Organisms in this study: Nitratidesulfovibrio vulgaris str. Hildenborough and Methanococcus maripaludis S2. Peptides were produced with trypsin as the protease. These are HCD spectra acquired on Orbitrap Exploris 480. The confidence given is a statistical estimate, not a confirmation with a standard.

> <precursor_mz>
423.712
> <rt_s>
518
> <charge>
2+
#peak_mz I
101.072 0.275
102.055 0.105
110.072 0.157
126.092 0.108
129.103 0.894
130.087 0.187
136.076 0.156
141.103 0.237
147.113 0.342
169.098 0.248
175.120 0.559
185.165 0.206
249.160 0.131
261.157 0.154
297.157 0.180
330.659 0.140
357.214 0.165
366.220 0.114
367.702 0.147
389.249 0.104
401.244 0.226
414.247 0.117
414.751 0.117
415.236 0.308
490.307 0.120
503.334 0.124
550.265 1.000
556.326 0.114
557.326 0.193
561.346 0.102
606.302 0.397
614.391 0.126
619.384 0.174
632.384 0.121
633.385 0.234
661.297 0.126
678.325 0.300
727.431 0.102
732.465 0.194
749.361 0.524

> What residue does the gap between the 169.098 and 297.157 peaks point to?
Taking the difference yields 128.059, in agreement with glutamine (Q), residue mass 128.059.

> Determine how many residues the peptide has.
A total of 7 residues.

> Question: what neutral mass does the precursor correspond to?
845.409 Da, found by subtracting 1.00728 from the m/z and multiplying the difference by 2.

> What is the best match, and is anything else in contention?
PAQPYDR - fairly confident, 95%

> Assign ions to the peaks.
imm. Q	101.072
imm. Y	136.076
a2+	141.103
b2+	169.098
y1+	175.120
b3+	297.157
y5-H2O++	330.659
y4+	550.265
y5-NH3+	661.297
y5+	678.325
y6+	749.361

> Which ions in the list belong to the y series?
y1, y4, y5 and y6.

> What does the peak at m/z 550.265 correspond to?
m/z 550.265 = y4+; the last 4 residues (PYDR), charge 1+.

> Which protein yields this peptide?
Methyl-coenzyme M reductase subunit gamma (mcrG, Q6LWZ6, Methanococcus maripaludis), residues 98 to 104.

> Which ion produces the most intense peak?
You are looking at y4+ at m/z 550.265, which corresponds to the last 4 residues (PYDR), charge 1+.